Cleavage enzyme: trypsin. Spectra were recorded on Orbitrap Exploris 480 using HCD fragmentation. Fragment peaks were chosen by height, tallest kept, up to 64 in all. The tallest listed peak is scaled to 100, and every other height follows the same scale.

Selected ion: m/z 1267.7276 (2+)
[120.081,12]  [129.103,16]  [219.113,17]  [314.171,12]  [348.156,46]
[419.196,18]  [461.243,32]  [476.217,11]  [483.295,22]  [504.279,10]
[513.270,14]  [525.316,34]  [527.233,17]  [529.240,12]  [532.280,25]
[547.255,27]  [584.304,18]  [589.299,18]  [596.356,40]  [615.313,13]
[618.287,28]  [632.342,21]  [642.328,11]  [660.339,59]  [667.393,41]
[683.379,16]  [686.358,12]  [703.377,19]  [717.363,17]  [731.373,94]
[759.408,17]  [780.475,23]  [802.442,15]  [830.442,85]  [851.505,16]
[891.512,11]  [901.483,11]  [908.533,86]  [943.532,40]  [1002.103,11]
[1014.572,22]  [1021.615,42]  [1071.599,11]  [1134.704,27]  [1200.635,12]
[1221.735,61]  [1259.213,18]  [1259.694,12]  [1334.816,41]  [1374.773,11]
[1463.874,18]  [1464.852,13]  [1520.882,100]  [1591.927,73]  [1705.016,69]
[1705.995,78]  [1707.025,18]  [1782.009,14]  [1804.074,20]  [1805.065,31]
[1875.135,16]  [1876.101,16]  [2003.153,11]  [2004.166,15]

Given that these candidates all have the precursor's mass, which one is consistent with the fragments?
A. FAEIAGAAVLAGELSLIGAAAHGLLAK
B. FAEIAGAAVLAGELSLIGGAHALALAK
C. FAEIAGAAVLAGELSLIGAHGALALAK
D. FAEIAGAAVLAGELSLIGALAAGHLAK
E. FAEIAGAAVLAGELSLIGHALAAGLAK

Option D. Per candidate, the matched b and y ions number 27 for A, 26 for B, 27 for C, 30 for D and 26 for E.

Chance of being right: 99%
Matched peaks:
1520.882  y16
731.373  b8
908.533  y10
830.442  b9
1591.927  y17
1705.016  y18
1221.735  y13
660.339  b7
348.156  b3
1021.615  y11
667.393  y7
1334.816  y14
943.532  b10
596.356  y6
525.316  y5
461.243  b4
1805.065  y19 iso1
1134.704  y12
532.280  b5
780.475  y8
1014.572  b11
632.342  a7
1804.074  y19
703.377  a8
1259.213  precursor-NH3 2+
1463.874  y15
589.299  b6
219.113  b2
851.505  y9
129.103  y1-H2O
1875.135  y20
2004.166  y22 iso1
1200.635  b13
314.171  internal-AEI
120.081  F immonium
642.328  b7-H2O
1002.103  y22 2+
891.512  y10-NH3
1071.599  b12
2003.153  y22